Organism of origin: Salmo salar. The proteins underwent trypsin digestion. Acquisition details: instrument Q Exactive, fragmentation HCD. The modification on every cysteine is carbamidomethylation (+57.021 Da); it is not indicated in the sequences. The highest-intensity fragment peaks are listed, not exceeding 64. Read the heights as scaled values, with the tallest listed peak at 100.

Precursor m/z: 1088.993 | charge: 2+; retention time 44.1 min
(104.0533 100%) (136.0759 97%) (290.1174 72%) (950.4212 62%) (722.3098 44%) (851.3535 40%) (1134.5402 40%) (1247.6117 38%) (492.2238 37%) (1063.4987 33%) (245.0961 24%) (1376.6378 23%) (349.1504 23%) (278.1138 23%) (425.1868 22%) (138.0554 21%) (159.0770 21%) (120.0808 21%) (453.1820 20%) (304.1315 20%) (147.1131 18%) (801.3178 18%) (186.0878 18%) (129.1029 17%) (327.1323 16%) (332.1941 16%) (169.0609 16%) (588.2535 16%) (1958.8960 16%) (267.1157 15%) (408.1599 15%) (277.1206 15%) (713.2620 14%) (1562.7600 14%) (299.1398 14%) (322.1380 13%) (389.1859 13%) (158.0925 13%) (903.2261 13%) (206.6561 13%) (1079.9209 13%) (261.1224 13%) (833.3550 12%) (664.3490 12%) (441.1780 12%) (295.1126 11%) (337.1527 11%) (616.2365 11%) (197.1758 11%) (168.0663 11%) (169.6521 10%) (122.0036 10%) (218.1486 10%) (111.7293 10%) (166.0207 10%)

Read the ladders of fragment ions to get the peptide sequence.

A precursor at m/z 1088.993 with charge 2+ means a neutral mass of 2175.971 Da.

From a start of water plus a proton (19.018), the y ions read from the C-terminal end:
y1 147.1131: +128.0953 = K
y2 218.1486: +71.0355 = A
y3 332.1941: +114.0455 = N
y4 492.2238: +160.0297 = C(+57.02)
y6 722.3098: +230.0860 = a gap that could be E + T
y7 851.3535: +129.0437 = E
y8 950.4212: +99.0677 = V
y9 1063.4987: +113.0775 = L/I
y10 1134.5402: +71.0415 = A
y11 1247.6117: +113.0715 = L/I
From the final y ion to the whole peptide (MH+): 929.37 = unidentified residues

b ladder as read from the N-terminus, with a proton (1.007) as the base:
b2 159.0770: +158.0697 = a gap that could be A + S, or G + T
b3 290.1174: +131.0404 = M
b4 453.1820: +163.0646 = Y
b5 616.2365: +163.0545 = Y
b7 801.3178: +185.0813 = a gap that could be A + N, or G + Q

Given the precursor mass, the b ion at 801.3178 and the y ion at 1247.6117 break bonds that are 129.06 apart: E

That gives (158.0697 Da)MYY(185.0813 Da)ELALVE(230.0860 Da)CNAK; these steps do not settle the rest. L stands for leucine or isoleucine, which have the same mass.

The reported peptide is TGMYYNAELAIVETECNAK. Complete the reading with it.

158.0697 Da is TG, whose residues add up to 158.069.
185.0813 Da is NA, whose residues add up to 185.080.
230.0860 Da is TE, whose residues add up to 230.090.
The peptide's calculated mass is 2175.982 Da.

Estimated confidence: 99%
Matched peaks: [(104.05, "imm M"), (129.10, "y1-H2O"), (136.08, "imm Y"), (147.11, "y1"), (158.09, "int(NA-CO)"), (159.08, "b2"), (186.09, "int(NA)"), (218.15, "y2"), (267.12, "int(MY-CO)"), (278.11, "int(YN)"), (290.12, "b3"), (295.11, "int(MY)"), (299.14, "int(YY-CO)"), (327.13, "int(YY)"), (332.19, "y3"), (349.15, "int(YNA)"), (425.19, "a4"), (441.18, "int(YYN)"), (453.18, "b4"), (492.22, "y4"), (616.24, "b5"), (713.26, "b6-NH3"), (722.31, "y6"), (801.32, "b7"), (833.36, "y7-H2O"), (851.35, "y7"), (950.42, "y8"), (1063.50, "y9"), (1134.54, "y10"), (1247.61, "y11")]